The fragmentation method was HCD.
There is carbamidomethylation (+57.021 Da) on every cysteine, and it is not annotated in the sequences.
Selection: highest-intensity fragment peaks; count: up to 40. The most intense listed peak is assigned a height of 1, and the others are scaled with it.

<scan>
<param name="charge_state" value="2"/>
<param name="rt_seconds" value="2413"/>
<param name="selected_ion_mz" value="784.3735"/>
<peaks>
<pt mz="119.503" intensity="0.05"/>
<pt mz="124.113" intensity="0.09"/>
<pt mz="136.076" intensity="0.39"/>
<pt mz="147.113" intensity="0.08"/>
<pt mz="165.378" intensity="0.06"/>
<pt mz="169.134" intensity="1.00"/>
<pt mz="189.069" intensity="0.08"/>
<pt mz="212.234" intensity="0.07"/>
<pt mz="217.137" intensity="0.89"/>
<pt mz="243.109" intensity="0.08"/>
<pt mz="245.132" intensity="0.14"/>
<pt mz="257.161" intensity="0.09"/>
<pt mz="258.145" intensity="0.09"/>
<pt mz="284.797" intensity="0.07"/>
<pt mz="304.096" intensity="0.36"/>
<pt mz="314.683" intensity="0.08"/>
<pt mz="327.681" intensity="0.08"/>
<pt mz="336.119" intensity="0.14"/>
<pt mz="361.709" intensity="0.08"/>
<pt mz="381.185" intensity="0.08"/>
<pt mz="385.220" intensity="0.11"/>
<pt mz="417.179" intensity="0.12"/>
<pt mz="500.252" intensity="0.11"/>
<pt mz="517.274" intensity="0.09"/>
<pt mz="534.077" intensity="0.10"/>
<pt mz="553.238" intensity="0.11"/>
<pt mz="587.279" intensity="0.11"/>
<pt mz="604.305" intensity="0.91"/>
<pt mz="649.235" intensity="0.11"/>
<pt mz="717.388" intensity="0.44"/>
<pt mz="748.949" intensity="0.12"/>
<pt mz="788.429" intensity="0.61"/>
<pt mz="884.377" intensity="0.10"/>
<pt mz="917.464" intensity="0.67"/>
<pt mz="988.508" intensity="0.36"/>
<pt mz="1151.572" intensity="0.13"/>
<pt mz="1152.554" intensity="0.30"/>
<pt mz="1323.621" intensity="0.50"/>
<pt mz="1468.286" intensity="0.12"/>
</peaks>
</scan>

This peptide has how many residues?
14 residues long.

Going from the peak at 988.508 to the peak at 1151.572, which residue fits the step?
The interval measures 163.064 and matches tyrosine (Y), residue mass 163.063.

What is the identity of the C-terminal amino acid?
Residue: lysine (K).

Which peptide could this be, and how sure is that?
IMGDYAEALSNQQK
Certainty: 0.99

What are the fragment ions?
immonium Y	136.08
y1	147.11
int(MG)	189.07
a2	217.14
int(NQ)	243.11
b2	245.13
y2-H2O	257.16
y2-NH3	258.15
int(MGD)	304.10
int(GDY)	336.12
y3-H2O	385.22
b4	417.18
y4-NH3	500.25
y4	517.27
y5-NH3	587.28
y5	604.31
y6	717.39
y7	788.43
y8	917.46
y9	988.51
y10	1151.57
y12	1323.62

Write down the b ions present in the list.
b2 and b4.

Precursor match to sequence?
Taking 784.3747 as the calculated m/z, the error equals -1.5 ppm.